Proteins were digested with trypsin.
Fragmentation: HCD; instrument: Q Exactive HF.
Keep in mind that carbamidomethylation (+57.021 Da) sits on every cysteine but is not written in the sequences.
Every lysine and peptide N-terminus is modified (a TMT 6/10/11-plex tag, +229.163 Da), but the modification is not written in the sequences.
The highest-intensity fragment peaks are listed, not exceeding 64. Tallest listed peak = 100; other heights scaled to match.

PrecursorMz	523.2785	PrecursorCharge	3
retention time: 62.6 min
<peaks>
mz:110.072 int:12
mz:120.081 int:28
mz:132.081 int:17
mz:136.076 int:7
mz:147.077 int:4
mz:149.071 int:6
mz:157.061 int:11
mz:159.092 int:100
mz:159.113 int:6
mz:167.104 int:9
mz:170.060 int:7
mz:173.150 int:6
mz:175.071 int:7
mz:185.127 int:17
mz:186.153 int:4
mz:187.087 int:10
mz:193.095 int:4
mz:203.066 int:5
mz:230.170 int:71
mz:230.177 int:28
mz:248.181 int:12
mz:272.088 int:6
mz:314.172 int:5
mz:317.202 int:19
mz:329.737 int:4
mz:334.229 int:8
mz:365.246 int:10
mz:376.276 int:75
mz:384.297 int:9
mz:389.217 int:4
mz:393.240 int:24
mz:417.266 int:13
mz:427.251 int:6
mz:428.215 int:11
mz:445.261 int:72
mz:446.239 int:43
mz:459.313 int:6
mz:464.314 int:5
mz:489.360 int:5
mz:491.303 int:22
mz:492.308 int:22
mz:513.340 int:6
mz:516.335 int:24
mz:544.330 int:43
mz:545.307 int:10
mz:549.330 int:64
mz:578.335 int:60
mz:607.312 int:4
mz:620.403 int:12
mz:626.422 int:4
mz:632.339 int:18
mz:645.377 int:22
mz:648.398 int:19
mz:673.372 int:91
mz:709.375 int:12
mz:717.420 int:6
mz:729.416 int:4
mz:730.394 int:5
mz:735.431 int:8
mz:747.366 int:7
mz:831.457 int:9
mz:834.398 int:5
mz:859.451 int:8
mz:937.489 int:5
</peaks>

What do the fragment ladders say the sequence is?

Neutral mass 1566.814 Da (precursor m/z 523.2785, 3+).

From the C-terminus, the y series, with water plus one proton (19.018) as its origin:
y1 376.276: +357.258 = K(+229.16)
y2 491.303: +115.027 = D
y3 578.335: +87.032 = S
y4 709.375: +131.040 = M
Mass difference, last y ion to MH+: 858.45 = unidentified residues

Series: b; read from: N-terminus; start: a proton (1.007):
b1 317.202: +316.195 = S with the terminal +229.16
b2 445.261: +128.059 = Q
b3 544.330: +99.069 = V
b4 673.372: +129.042 = E
b5 859.451: +186.079 = W

Calculated mass 1566.812 Da; matched peptide SQVEWMSDK.

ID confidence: 0.99
Assigned peaks:
ion	m/z
imm(W)	159.092
int SD-CO	175.071
int SD	203.066
cleaved tag	230.170
b1	317.202
y1	376.276
a2	417.266
b2-H2O	427.251
b2	445.261
y2	491.303
a3	516.335
b3	544.330
y3	578.335
a4	645.377
b4	673.372
y4	709.375
a5	831.457
b5	859.451